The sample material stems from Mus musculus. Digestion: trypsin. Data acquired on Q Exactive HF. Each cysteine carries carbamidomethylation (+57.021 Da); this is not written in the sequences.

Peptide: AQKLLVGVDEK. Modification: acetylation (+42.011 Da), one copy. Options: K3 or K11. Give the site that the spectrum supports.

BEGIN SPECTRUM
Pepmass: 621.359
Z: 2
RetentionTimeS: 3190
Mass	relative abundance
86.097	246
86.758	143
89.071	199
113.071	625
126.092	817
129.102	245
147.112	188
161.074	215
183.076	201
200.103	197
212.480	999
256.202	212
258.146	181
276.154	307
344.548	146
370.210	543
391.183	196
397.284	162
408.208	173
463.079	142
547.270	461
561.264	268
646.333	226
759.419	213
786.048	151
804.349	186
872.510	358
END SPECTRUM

The site that agrees with b(3) at 370.210, y(5) at 547.270 and y(8) at 872.510 is K3 and not K11. Result: site K3, AQK(+42.01)LLVGVDEK.

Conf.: near certain
Ion assignments:
Imm-L/I: 86.097
Imm-K(ac)-NH3: 126.092
y(1)-H2O: 129.102
y(1): 147.112
b(2)-NH3: 183.076
b(2): 200.103
y(2)-H2O: 258.146
y(2): 276.154
b(3): 370.210
y(3): 391.183
y(5): 547.270
y(6): 646.333
y(7): 759.419
y(8): 872.510